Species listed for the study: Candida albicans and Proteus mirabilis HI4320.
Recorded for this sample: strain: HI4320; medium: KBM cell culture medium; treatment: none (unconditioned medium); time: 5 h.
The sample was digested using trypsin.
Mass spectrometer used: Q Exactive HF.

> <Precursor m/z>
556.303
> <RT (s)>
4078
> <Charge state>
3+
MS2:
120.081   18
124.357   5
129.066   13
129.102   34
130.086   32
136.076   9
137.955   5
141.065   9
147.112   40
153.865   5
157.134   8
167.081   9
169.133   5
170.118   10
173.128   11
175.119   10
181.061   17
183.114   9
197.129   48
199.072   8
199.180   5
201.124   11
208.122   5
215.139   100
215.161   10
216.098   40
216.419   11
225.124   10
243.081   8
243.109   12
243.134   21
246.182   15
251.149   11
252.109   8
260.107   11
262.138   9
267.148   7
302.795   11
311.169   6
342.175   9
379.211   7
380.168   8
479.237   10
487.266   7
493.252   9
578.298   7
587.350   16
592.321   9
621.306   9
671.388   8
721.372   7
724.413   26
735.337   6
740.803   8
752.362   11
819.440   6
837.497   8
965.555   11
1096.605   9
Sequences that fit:
1) ELLSQMGALHNQVVK	99%
Share of listed intensity explained: 48%; Bonds covered: 9 of 14; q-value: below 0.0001; Protein: Aspartate-semialdehyde dehydrogenase (asd, B4F0U9); Position in protein: 174-188; Observed mass: 1665.887 Da; Residues whose order the peaks leave open: E1-L2, L3-Q5, G7-A8, N11-Q12
Explained peaks:
y1-18	129.102
y1-17	130.086
y1	147.112
y3^2	173.128
a2	215.139
b2-18	225.124
b2	243.134
y2	246.182
internal MGA	260.107
internal NQV	342.175
internal GALH	379.211
internal HNQ	380.168
internal HNQV	479.237
internal LHNQ	493.252
y5	587.350
y6	724.413
y7	837.497
y9	965.555
y10	1096.605